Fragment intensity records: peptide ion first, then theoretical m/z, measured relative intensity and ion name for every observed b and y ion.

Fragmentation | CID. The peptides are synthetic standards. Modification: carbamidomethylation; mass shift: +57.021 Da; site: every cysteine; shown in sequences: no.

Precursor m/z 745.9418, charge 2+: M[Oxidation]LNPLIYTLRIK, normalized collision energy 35
260.197 | 60 [y(2)];
261.127 | 210 [b(2)];
375.170 | 250 [b(3)];
416.298 | 90 [y(3)];
472.222 | 30 [b(4)];
529.382 | 110 [y(4)];
558.861 | 210 [y(9)^2];
585.307 | 110 [b(5)];
616.347 | 290 [b(10)^2];
630.430 | 240 [y(5)];
672.889 | 70 [b(11)^2];
698.391 | 230 [b(6)];
793.493 | 869 [y(6)];
861.454 | 70 [b(7)];
906.577 | 340 [y(7)];
962.502 | 30 [b(8)];
1019.661 | 60 [y(8)];
1075.586 | 20 [b(9)];
1116.714 | 999 [y(9)];
1230.757 | 160 [y(10)];
1231.687 | 180 [b(10)];
1343.841 | 30 [y(11)];
1344.771 | 60 [b(11)]

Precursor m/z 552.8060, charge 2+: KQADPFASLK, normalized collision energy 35
257.161 | 30 [b(2)];
260.197 | 30 [y(2)];
328.198 | 20 [b(3)];
331.697 | 60 [y(6)^2];
347.229 | 80 [y(3)];
379.695 | 10 [b(7)^2];
418.266 | 30 [y(4)];
423.211 | 10 [b(8)^2];
424.729 | 40 [y(8)^2];
443.225 | 529 [b(4)];
479.753 | 310 [b(9)^2];
488.759 | 80 [y(9)^2];
540.278 | 10 [b(5)];
565.334 | 20 [y(5)];
662.387 | 999 [y(6)];
687.346 | 20 [b(6)];
758.383 | 40 [b(7)];
777.414 | 130 [y(7)];
845.415 | 60 [b(8)];
848.451 | 430 [y(8)];
958.499 | 160 [b(9)];
976.510 | 490 [y(9)]

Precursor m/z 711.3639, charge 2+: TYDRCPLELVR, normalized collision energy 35
265.118 | 20 [b(2)];
274.187 | 20 [y(2)];
380.145 | 20 [b(3)];
387.271 | 255 [y(3)];
453.711 | 20 [b(7)^2];
516.314 | 41 [y(4)];
518.232 | 82 [b(8)^2];
521.795 | 999 [y(8)^2];
536.246 | 143 [b(4)];
574.774 | 61 [b(9)^2];
579.308 | 102 [y(9)^2];
624.308 | 20 [b(10)^2];
629.398 | 20 [y(5)];
660.840 | 71 [y(10)^2];
696.277 | 92 [b(5)];
726.451 | 296 [y(6)];
886.482 | 326 [y(7)];
906.414 | 82 [b(7)];
1035.456 | 428 [b(8)];
1148.541 | 122 [b(9)];
1247.609 | 296 [b(10)]

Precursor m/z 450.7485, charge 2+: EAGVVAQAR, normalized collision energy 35
175.119 | 60 [y(1)];
201.087 | 30 [b(2)];
246.156 | 110 [y(2)];
258.108 | 20 [b(3)];
322.198 | 10 [y(6)^2];
350.709 | 40 [y(7)^2];
357.177 | 170 [b(4)];
374.215 | 170 [y(3)];
386.227 | 20 [y(8)^2];
445.252 | 649 [y(4)];
456.245 | 20 [b(5)];
527.282 | 30 [b(6)];
544.320 | 999 [y(5)];
643.389 | 20 [y(6)];
700.410 | 80 [y(7)];
726.378 | 20 [b(8)]

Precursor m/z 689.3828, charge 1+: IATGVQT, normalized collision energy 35
248.124 | 190 [y(2)];
343.198 | 60 [b(4)];
347.193 | 30 [y(3)];
404.214 | 50 [y(4)];
442.266 | 789 [b(5)];
505.262 | 659 [y(5)];
570.325 | 999 [b(6)];
576.299 | 40 [y(6)]

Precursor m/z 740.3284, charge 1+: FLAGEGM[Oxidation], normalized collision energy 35
223.075 | 90 [y(2)];
261.160 | 30 [b(2)];
332.197 | 30 [b(3)];
352.117 | 50 [y(3)];
389.218 | 30 [b(4)];
409.139 | 420 [y(4)];
480.176 | 999 [y(5)];
518.261 | 579 [b(5)];
575.282 | 300 [b(6)];
593.260 | 60 [y(6)]

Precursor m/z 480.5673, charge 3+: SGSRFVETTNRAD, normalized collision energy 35
288.640 | 75 [y(5)^2];
317.669 | 150 [b(6)^2];
339.164 | 250 [y(6)^2];
361.183 | 50 [y(3)];
382.190 | 250 [b(7)^2];
388.194 | 25 [b(4)];
403.686 | 75 [y(7)^2];
432.714 | 250 [b(8)^2];
453.220 | 100 [y(8)^2];
475.226 | 999 [y(4)];
535.262 | 25 [b(5)];
576.274 | 300 [y(5)];
618.310 | 125 [b(11)^2];
634.331 | 150 [b(6)];
648.321 | 125 [y(11)^2];
653.829 | 350 [b(12)^2];
677.321 | 300 [y(6)];
763.373 | 150 [b(7)];
806.364 | 100 [y(7)]

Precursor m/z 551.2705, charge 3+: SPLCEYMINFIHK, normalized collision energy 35
185.092 | 80 [b(2)];
272.666 | 11 [y(4)^2];
284.172 | 46 [y(2)];
298.176 | 57 [b(3)];
329.687 | 69 [y(5)^2];
386.229 | 126 [y(6)^2];
397.256 | 103 [y(3)];
451.749 | 34 [y(7)^2];
458.207 | 23 [b(4)];
533.281 | 218 [y(8)^2];
544.324 | 161 [y(4)];
587.249 | 69 [b(5)];
597.802 | 126 [y(9)^2];
658.367 | 528 [y(5)];
677.818 | 735 [y(10)^2];
734.360 | 999 [y(11)^2];
750.313 | 241 [b(6)];
753.349 | 184 [b(12)^2];
771.451 | 207 [y(6)];
782.886 | 69 [y(12)^2];
881.353 | 333 [b(7)];
902.492 | 69 [y(7)];
994.437 | 57 [b(8)];
1065.555 | 34 [y(8)];
1108.480 | 23 [b(9)]

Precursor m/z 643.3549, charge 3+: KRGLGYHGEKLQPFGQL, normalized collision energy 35
260.160 | 11 [y(2)];
317.182 | 22 [y(3)];
406.730 | 176 [b(7)^2];
435.241 | 33 [b(8)^2];
499.762 | 99 [b(9)^2];
512.330 | 22 [b(5)];
561.303 | 362 [y(5)];
563.809 | 88 [b(10)^2];
620.352 | 88 [b(11)^2];
627.336 | 22 [y(11)^2];
675.394 | 176 [b(6)];
684.381 | 999 [b(12)^2];
689.362 | 22 [y(6)];
732.907 | 55 [b(13)^2];
806.441 | 395 [b(14)^2];
812.453 | 44 [b(7)];
822.431 | 22 [y(15)^2];
834.952 | 296 [b(15)^2];
898.981 | 241 [b(16)^2];
900.481 | 66 [y(16)^2];
930.541 | 33 [y(8)];
1116.605 | 55 [y(10)]

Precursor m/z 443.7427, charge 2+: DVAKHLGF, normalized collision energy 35
166.086 | 130 [y(1)];
215.103 | 280 [b(2)];
223.108 | 190 [y(2)];
286.140 | 50 [b(3)];
332.692 | 50 [b(6)^2];
336.192 | 90 [y(3)];
336.695 | 420 [y(6)^2];
361.203 | 150 [b(7)^2];
386.229 | 360 [y(7)^2];
414.235 | 10 [b(4)];
473.251 | 110 [y(4)];
551.294 | 90 [b(5)];
601.346 | 180 [y(5)];
664.378 | 240 [b(6)];
672.383 | 999 [y(6)];
721.399 | 80 [b(7)]

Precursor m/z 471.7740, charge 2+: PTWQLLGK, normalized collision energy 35
147.113 | 20 [y(1)];
199.108 | 200 [b(2)];
204.134 | 140 [y(2)];
317.218 | 100 [y(3)];
372.724 | 30 [y(6)^2];
385.187 | 40 [b(3)];
423.248 | 40 [y(7)^2];
430.302 | 130 [y(4)];
513.246 | 70 [b(4)];
558.361 | 150 [y(5)];
626.330 | 90 [b(5)];
739.414 | 130 [b(6)];
744.440 | 999 [y(6)];
796.435 | 30 [b(7)];
845.488 | 380 [y(7)]